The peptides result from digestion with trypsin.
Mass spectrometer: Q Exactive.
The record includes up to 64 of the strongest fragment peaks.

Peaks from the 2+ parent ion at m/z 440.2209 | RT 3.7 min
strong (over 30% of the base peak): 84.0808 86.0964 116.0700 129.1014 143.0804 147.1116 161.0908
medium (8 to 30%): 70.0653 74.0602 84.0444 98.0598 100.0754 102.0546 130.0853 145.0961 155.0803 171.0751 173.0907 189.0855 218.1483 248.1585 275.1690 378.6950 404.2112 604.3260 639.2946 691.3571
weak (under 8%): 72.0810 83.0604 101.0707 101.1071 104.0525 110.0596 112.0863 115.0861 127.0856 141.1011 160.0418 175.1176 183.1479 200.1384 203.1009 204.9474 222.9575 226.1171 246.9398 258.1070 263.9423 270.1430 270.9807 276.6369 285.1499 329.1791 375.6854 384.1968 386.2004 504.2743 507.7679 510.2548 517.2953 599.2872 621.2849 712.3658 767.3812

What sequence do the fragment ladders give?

The 2+ precursor ion, m/z 440.2209, has neutral mass 878.427 Da.

Start at 19.018 (water plus a proton) and follow the y series from the C-terminus:
y1 147.1116: +128.0938 = K
y2 218.1483: +71.0367 = A
y3 275.1690: +57.0207 = G
y4 404.2112: +129.0422 = E
y5 517.2953: +113.0841 = L/I
y6 604.3260: +87.0307 = S
y7 691.3571: +87.0311 = S
Gap between the last y ion and the whole peptide (MH+): 188.08 = a gap that fits G + M, or S + T (order open)

Reading, N- to C-terminus: <188.08>SSLEGAK (unresolved stretches are given as masses). L stands for leucine or isoleucine, which have the same mass.

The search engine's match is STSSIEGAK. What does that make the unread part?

188.08 = ST (calculated 188.080)
Its calculated mass is 878.435 Da, and the precursor gives 878.427.

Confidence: very high
Annotated peaks: 147.1116 [y1]; 218.1483 [y2]; 275.1690 [y3]; 404.2112 [y4]; 517.2953 [y5]; 604.3260 [y6]; 691.3571 [y7]; 189.0855 [b2]; 129.1014 [y1-H2O]; 130.0853 [y1-NH3]; 200.1384 [y2-H2O]; 386.2004 [y4-H2O]; 171.0751 [b2-H2O]; 258.1070 [b3-H2O]; 161.0908 [a2]; 74.0602 [Imm-T]; 84.0444 [Imm-E-H2O]; 84.0808 [Imm-K-NH3]; 86.0964 [Imm-L/I]; 101.1071 [Imm-K]; 102.0546 [Imm-E]